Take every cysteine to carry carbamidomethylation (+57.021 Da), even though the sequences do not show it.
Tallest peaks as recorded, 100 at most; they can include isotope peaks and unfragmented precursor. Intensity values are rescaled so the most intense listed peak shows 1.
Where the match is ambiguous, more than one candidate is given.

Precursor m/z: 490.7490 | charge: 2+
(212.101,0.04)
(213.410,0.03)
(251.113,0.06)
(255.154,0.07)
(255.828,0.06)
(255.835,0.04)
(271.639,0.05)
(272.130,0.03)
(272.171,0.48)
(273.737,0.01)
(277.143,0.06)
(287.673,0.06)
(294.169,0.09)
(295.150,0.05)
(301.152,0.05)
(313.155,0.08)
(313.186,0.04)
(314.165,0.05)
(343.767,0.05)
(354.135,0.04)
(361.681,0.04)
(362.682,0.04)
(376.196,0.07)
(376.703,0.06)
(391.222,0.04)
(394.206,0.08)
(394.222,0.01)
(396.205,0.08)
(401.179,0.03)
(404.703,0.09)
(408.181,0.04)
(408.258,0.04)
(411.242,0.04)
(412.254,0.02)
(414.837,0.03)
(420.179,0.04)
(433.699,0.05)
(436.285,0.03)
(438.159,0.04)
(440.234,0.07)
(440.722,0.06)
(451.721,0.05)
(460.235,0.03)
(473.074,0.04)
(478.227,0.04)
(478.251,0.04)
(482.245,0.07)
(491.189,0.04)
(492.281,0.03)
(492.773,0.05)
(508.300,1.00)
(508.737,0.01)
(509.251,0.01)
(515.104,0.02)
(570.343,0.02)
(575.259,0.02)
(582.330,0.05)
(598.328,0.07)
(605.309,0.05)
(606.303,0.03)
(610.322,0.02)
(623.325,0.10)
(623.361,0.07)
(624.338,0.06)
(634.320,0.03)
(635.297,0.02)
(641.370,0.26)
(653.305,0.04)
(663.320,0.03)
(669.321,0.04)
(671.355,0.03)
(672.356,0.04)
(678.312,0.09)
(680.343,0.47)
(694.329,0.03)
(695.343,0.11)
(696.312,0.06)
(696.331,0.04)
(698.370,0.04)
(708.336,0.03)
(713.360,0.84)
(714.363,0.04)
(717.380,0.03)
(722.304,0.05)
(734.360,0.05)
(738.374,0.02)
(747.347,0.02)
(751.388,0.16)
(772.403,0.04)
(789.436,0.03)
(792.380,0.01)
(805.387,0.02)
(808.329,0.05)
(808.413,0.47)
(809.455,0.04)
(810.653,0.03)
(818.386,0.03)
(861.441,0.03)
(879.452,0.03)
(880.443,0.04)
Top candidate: TAGAGDPVHR (0.99)
Elemental formula: C40H65N15O14
Calculated monoisotopic mass: 979.4835 Da
Share of listed intensity explained: 39%
Bonds covered: 8 of 9
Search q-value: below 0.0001
From protein: LuxR-like DNA-binding protein (CCNA_00823, A0A0H3C4P0)
Protein positions: 198-207
Organism: Caulobacter vibrioides
Precursor neutral mass: 979.483 Da
What each peak is:
y(3): 411.24
y(4): 508.30
y(5): 623.33
y(6): 680.34
y(7): 751.39
y(7)++: 376.20
y(8): 808.41
y(8)++: 404.70
y(9): 879.45
y(9)++: 440.23
b(4): 301.15
b(8): 669.32
y(2)-H2O: 294.17
y(2)-NH3: 295.15
y(3)-NH3: 394.22
y(5)-H2O: 605.31
y(5)-NH3: 606.30
y(6)-NH3: 663.32
y(7)-NH3: 734.36
y(9)-H2O: 861.44
b(3)-H2O: 212.10
p-NH3++: 482.25

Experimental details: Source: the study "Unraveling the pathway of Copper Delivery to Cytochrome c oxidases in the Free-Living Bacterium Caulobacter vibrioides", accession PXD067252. Organism: Caulobacter vibrioides NA1000. The sample: strain: NA1000; material: whole cells. Digestion of the proteins employed trypsin. Which instrument? timsTOF Pro.